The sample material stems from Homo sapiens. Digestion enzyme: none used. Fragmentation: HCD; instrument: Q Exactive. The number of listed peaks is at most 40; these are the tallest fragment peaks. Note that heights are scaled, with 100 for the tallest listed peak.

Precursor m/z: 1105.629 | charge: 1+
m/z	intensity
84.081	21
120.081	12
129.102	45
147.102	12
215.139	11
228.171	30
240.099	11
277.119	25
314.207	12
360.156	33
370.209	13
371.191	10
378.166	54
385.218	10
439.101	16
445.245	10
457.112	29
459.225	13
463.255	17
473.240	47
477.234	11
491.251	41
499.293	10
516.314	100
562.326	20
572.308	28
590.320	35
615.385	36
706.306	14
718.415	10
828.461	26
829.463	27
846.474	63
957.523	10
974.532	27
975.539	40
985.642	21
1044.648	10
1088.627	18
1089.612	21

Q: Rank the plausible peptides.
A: FETIVKQQI (almost certain)

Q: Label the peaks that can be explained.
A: 516.31 = y4; 615.39 = y5; 277.12 = b2; 378.17 = b3; 491.25 = b4; 590.32 = b5; 718.42 = b6; 846.47 = b7; 974.53 = b8; 370.21 = y3-18; 499.29 = y4-17; 473.24 = b4-18; 572.31 = b5-18; 828.46 = b7-18; 463.26 = a4; 562.33 = a5; 215.14 = internal TI; 228.17 = internal VK; 314.21 = internal TIV; 385.22 = internal KQQ; 84.08 = immonium K-17; 120.08 = immonium F; 829.46 = b7-18+i

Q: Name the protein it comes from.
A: Interferon-induced GTP-binding protein Mx1 (MX1, P20591), residues 454 to 462.

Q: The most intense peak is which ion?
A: m/z 516.314 represents y4, namely the last 4 residues (KQQI), charge 1+.

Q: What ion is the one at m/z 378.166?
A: For m/z 378.166, the assignment is b3: the first 3 residues (FET), charge 1+.